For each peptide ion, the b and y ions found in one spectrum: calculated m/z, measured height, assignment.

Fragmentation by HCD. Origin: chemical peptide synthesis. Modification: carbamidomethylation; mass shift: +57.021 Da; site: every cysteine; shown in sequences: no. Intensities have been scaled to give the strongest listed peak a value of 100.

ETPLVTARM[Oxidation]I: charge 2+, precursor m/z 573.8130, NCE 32
231.098, 8 <b2>
279.137, 2 <y2>
328.150, 2 <b3>
435.238, 5 <y3>
441.234, 3 <b4>
458.768, 52 <y8++>
506.276, 17 <y4>
509.292, 2 <y9++>
607.323, 92 <y5>
706.392, 100 <y6>
819.476, 33 <y7>
916.528, 35 <y8>

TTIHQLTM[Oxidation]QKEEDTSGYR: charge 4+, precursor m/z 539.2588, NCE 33
175.119, 15 <y1>
203.103, 18 <b2>
241.622, 6 <y4++>
291.156, 2 <b5++>
292.145, 2 <y5++>
316.187, 1 <b3>
338.182, 12 <y2>
395.204, 77 <y3>
398.222, 2 <b7++>
453.246, 13 <b4>
482.236, 100 <y4>
542.749, 5 <y9++>
581.304, 15 <b5>
583.283, 35 <y5>
613.616, 17 <y15+++>
651.311, 2 <y16+++>
664.337, 6 <b11++>
680.296, 11 <y11++>
694.388, 12 <b6>
698.310, 15 <y6>
728.859, 3 <b12++>
730.820, 7 <y12++>
786.372, 13 <b13++>
787.362, 12 <y13++>
795.436, 6 <b7>
827.353, 15 <y7>
851.391, 5 <y14++>
919.921, 3 <y15++>
942.471, 3 <b8>
956.396, 20 <y8>
1070.530, 5 <b9>
1084.491, 8 <y9>

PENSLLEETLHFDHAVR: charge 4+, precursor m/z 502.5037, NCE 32
175.119, 27 <y1>
227.103, 29 <b2>
241.645, 6 <y4++>
274.187, 11 <y2>
294.484, 3 <y7+++>
341.146, 47 <b3>
345.224, 17 <y3>
365.861, 2 <y9+++>
372.693, 7 <y6++>
428.178, 75 <b4>
441.222, 91 <y7++>
451.890, 2 <y11+++>
482.283, 54 <y4>
497.764, 26 <y8++>
541.262, 52 <b5>
548.288, 48 <y9++>
594.304, 2 <y15+++>
597.310, 32 <y5>
612.810, 53 <y10++>
637.318, 10 <y16+++>
654.346, 14 <b6>
677.331, 100 <y11++>
733.873, 43 <y12++>
744.379, 65 <y6>
783.388, 7 <b7>
790.415, 2 <y13++>
881.438, 37 <y7>
994.522, 6 <y8>
1095.569, 2 <y9>

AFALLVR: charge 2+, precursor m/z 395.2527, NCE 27
175.119, 7 <y1>
219.113, 28 <b2>
250.681, 1 <y4++>
274.187, 5 <y2>
290.150, 9 <b3>
359.734, 1 <y6++>
387.271, 16 <y3>
500.355, 30 <y4>
571.393, 100 <y5>
718.461, 5 <y6>

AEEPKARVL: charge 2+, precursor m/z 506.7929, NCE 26
132.102, 1 <y1>
201.087, 75 <b2>
231.170, 1 <y2>
293.705, 1 <y5++>
330.130, 29 <b3>
342.232, 99 <y6++>
387.271, 4 <y3>
391.711, 9 <b7++>
406.753, 33 <y7++>
441.246, 14 <b8++>
458.309, 14 <y4>
471.274, 20 <y8++>
586.404, 8 <y5>
626.314, 1 <b6>
683.456, 100 <y6>
812.499, 17 <y7>

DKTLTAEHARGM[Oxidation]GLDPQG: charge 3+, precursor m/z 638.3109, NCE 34
173.092, 6 <b3++>
204.098, 21 <y2>
244.129, 43 <b2>
301.151, 82 <y3>
345.177, 29 <b3>
416.178, 4 <y4>
448.727, 2 <b8++>
458.261, 11 <b4>
484.246, 1 <b9++>
559.309, 5 <b5>
562.296, 4 <b10++>
630.346, 5 <b6>
664.325, 5 <b12++>
692.836, 12 <b13++>
749.378, 23 <b14++>
759.388, 5 <b7>
784.878, 2 <y15++>
806.891, 100 <b15++>
835.402, 2 <y16++>
855.417, 7 <b16++>
896.447, 4 <b8>
919.447, 10 <b17++>
967.484, 1 <b9>
1123.585, 1 <b10>

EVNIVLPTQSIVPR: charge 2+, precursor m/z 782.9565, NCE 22
229.118, 2 <b2>
272.172, 15 <y2>
343.161, 19 <b3>
371.240, 6 <y3>
449.261, 1 <y8++>
456.245, 30 <b4>
505.803, 3 <y9++>
555.314, 35 <b5>
571.356, 3 <y5>
668.398, 28 <b6>
668.901, 3 <y12++>
699.415, 1 <y6>
800.462, 2 <y7>
897.515, 100 <y8>
994.557, 1 <b9>
1010.599, 57 <y9>
1109.668, 37 <y10>
1194.673, 1 <b11>
1222.752, 3 <y11>
1293.741, 4 <b12>
1336.795, 2 <y12>

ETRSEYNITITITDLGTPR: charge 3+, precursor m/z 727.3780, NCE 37
175.119, 34 <y1>
272.172, 23 <y2>
373.219, 16 <y3>
430.241, 32 <y4>
440.693, 5 <b7++>
497.235, 11 <b8++>
543.325, 78 <y5>
547.759, 8 <b9++>
603.273, 17 <b5>
658.352, 32 <y6>
759.400, 74 <y7>
766.337, 20 <b6>
872.484, 27 <y8>
880.380, 100 <b7>
973.531, 61 <y9>
993.464, 26 <b8>
1086.615, 20 <y10>
1094.511, 24 <b9>
1187.663, 13 <y11>
1207.595, 8 <b10>